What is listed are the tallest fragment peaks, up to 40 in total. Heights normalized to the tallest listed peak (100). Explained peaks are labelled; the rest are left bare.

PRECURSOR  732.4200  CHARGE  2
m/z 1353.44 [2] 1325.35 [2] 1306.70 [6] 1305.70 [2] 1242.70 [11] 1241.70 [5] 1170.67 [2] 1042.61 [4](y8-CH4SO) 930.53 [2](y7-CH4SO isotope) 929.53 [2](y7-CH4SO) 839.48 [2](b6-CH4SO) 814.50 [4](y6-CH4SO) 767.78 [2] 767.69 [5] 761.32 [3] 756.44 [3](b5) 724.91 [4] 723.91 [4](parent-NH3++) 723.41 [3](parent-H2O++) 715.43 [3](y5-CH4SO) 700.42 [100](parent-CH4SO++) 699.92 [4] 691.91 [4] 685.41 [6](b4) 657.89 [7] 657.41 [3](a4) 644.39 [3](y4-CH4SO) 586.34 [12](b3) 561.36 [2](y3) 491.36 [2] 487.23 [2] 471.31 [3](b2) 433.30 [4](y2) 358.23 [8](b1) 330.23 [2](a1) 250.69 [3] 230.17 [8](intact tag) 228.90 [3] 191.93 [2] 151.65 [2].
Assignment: [TMT6plex]-QLDVAM[Oxidation]QGK[TMT6plex]
Estimated confidence: confident, 99%
Competing matches: n/a
Monoisotopic mass: 1462.8219 Da | Error: +2.4 ppm | Share of listed intensity explained: 71% | Organism: Lacticaseibacillus rhamnosus

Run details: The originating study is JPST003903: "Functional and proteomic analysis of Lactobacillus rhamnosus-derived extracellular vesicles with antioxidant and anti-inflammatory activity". The origin of the sample is Lacticaseibacillus rhamnosus. Sample details: strain: BS-Pro-8 (KCTC 15876BP); material: bacterial vesicles (extracellular vesicles and cell-derived vesicles, pooled); method: TMT 6-plex, nano-LC C18, Orbitrap Exploris 480; tmt channels: extracellular vesicles and cell-derived vesicles. Peptides were generated by digestion with trypsin. Precursor fragmentation: HCD.